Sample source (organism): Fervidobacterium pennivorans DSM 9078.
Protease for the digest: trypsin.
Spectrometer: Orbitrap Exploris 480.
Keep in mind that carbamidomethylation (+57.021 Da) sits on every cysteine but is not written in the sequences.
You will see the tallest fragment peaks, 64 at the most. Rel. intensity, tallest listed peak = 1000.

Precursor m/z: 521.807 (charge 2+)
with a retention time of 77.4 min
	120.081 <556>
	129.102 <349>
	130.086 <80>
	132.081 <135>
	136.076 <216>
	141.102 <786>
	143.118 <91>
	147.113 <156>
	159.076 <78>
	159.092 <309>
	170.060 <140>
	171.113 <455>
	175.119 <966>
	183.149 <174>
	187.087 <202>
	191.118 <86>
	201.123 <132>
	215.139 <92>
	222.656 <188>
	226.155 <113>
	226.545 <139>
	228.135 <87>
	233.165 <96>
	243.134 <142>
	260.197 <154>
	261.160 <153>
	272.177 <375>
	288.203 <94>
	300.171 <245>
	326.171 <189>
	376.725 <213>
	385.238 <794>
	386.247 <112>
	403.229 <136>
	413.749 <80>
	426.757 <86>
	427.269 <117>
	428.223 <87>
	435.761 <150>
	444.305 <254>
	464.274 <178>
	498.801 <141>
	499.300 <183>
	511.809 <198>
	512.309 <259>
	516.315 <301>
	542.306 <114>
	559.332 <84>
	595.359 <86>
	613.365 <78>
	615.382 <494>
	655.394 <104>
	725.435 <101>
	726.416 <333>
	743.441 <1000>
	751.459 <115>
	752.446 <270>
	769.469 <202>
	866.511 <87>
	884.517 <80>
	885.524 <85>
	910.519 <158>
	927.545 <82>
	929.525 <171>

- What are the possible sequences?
  1. LWQVLLDR 99%

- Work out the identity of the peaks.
  159.092 immonium W, 175.119 y1, 272.177 a2, 300.171 b2, 403.229 y3, 516.315 y4, 615.382 y5, 725.435 y6-H2O, 726.416 y6-NH3, 743.441 y6, 929.525 y7

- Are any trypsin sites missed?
  The peptide contains none.

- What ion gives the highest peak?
  At m/z 743.441: y6, corresponding to the last 6 residues (QVLLDR), charge 1+.

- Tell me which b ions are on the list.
  b2.

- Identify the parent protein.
  dTTP/UTP pyrophosphatase (Ferpe_0599, H9UB36), residues 189 to 196.